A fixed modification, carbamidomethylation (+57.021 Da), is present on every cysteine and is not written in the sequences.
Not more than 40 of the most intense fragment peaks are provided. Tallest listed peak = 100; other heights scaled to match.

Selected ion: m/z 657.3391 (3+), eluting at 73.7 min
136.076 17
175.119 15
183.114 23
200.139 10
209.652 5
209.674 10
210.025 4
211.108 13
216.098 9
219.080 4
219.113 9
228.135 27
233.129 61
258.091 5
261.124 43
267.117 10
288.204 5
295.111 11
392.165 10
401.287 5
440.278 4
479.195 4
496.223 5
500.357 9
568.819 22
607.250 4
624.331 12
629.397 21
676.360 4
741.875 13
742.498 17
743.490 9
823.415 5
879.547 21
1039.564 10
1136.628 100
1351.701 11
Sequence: INPYMSQPCHIEVILR
How sure: near certain
Other possibilities: none
Modifications: only the fixed ones; Formula: C87H140N24O24S2; Monoisotopic mass: 1968.9914 Da; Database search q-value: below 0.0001; From protein: 60S ribosomal protein L17, putative (BN1205_105210, B9Q363); Protein positions: 142-157; Species: Toxoplasma gondii; Observed mass: 1968.995 Da; Stretches of unproven order: I1-N2, S6-Q7, H10-I11
Labelled peaks: 136.076 = immonium Y; 175.119 = y1+; 200.139 = a2+; 211.108 = b2-NH3+; 216.098 = internal SQ; 219.080 = internal MS; 228.135 = b2+; 233.129 = internal PY-CO; 258.091 = internal PC; 261.124 = internal PY; 267.117 = internal YM-CO; 288.204 = y2+; 295.111 = internal YM; 392.165 = internal PYM; 401.287 = y3+; 440.278 = y7++; 479.195 = internal PYMS; 500.357 = y4+; 568.819 = y9++; 624.331 = y10-NH3++; 629.397 = y5+; 676.360 = y11++; 741.875 = y12++; 823.415 = y13++; 879.547 = y7+; 1039.564 = y8+; 1136.628 = y9+; 1351.701 = y11+

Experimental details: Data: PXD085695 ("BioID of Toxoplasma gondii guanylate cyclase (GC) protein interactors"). The sample under study is from Toxoplasma gondii RH. The sample: strain: RH; material: tachyzoites (purified from human foreskin fibroblasts); treatment: biotin 160 µM; time: 18 h; medium: D10 medium on human foreskin fibroblasts; extract: streptavidin pull-down of biotinylated proteins, on-bead trypsin digest. Digestion protease: trypsin. For these measurements the instrument was Q Exactive.